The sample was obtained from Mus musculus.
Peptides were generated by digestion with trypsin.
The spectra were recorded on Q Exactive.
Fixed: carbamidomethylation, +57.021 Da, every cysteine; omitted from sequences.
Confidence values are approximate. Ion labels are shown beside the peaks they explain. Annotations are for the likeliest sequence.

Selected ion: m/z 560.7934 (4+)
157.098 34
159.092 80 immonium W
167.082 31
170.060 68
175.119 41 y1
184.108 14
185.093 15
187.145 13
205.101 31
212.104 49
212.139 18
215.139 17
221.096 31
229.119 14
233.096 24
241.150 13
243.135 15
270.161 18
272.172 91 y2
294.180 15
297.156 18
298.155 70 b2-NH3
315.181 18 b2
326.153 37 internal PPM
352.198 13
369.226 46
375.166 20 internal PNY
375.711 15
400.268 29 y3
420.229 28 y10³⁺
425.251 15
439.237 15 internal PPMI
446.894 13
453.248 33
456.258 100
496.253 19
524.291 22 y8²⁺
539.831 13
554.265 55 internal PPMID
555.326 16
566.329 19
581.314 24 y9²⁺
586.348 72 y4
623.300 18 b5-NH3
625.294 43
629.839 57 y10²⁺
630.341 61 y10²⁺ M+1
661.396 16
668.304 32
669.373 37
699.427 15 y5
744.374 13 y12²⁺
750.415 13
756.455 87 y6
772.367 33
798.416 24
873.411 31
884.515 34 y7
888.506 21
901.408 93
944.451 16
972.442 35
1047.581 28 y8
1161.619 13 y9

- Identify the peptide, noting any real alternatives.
  #1 WKPPMIDNPNYQGIWKPR, probability 99%

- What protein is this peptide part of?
  Calnexin (Canx, P35564), residues 384 to 401.

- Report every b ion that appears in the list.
  b2.

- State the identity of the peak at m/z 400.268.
  The ion y3 accounts for m/z 400.268: the last 3 residues (KPR), charge 1+.